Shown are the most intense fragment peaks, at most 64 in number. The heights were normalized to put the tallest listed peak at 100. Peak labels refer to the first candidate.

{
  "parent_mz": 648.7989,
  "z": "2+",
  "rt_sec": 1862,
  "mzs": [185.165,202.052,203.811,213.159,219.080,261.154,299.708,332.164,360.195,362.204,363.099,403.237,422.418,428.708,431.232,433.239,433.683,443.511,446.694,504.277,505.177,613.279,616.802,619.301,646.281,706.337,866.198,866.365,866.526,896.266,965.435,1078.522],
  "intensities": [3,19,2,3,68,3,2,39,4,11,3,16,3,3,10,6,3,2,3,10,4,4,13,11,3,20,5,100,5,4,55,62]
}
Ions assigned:
261.154	y2 +NK
362.204	y3 +T
433.239	y4 +A
504.277	y5 +A
619.301	y6 +D
706.337	y7 +S
866.365	y8 +C(cam)
433.683	y8^2+
965.435	y9 +V
1078.522	y10 +L
613.279	y11^2+ +M(ox)
219.080	b2 +AM(ox)
332.164	b3 +L
431.232	b4 +V
403.237	a4
616.802	precursor-CH4SO^2+
185.165	internal-LV-CO
213.159	internal-LV
360.195	internal-M(ox)LV
363.099	internal-C(cam)SD
Likeliest peptide: AM(ox)LVC(cam)SDAATNK
Confidence: high
Formula: C51H89N15O20S2
Calculated monoisotopic mass: 1295.5850 Da
Intensity explained: 89%
Bond coverage: 10 of 11
From protein: Semaphorin-7A (SEMA7A, O75326)
Organism: Homo sapiens
Neutral mass: 1295.583 Da
Order not fixed by the main ion series: N11-K12

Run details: Sample: Homo sapiens. The study characterises the protein content of microvesicles isolated from pooled human cerebrospinal fluid. Microvesicles from two CSF pools were separated by gel electrophoresis, and gel bands were analysed by high-sensitivity LC-MS/MS. The sample: material: cerebrospinal fluid microvesicles. The proteins underwent trypsin digestion. For these spectra the fragmentation method was HCD.